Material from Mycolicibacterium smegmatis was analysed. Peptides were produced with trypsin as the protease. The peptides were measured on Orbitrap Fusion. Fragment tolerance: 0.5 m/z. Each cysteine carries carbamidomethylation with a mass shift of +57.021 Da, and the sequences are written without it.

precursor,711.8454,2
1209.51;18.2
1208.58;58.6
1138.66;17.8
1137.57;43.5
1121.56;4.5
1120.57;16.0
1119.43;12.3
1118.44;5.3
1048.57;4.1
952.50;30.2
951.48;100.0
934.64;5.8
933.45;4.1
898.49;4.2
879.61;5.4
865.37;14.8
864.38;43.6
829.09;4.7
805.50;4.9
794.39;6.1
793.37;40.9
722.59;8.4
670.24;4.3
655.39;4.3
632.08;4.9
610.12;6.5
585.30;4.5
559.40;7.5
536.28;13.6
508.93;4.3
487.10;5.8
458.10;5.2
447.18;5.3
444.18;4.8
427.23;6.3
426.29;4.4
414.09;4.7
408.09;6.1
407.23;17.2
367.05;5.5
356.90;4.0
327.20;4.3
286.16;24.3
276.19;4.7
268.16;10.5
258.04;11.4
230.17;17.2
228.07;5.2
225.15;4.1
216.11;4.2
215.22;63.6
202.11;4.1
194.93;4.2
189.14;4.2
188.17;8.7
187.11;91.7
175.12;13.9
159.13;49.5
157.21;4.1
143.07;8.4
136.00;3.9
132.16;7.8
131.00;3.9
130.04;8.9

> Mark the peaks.
y1 (175.12); y2 (276.19); y3 (407.23); y4 (536.28); y6 (793.37); y7 (864.38); y8 (951.48); y9 (1137.57); y10 (1208.58); b2 (215.22); b3 (286.16); b5 (559.40); y1-18 (157.21); y8-18 (933.45); y9-18 (1119.43); y9-17 (1120.57); b3-18 (268.16); a2 (187.11); W immonium (159.13); y3 isotope (408.09); y6 isotope (794.39); y7 isotope (865.37); y8 isotope (952.50); y9-17 isotope (1121.56); y9 isotope (1138.66); y10 isotope (1209.51)

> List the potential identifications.
TLAWSAAWEMTR
Confidence in the match: 99%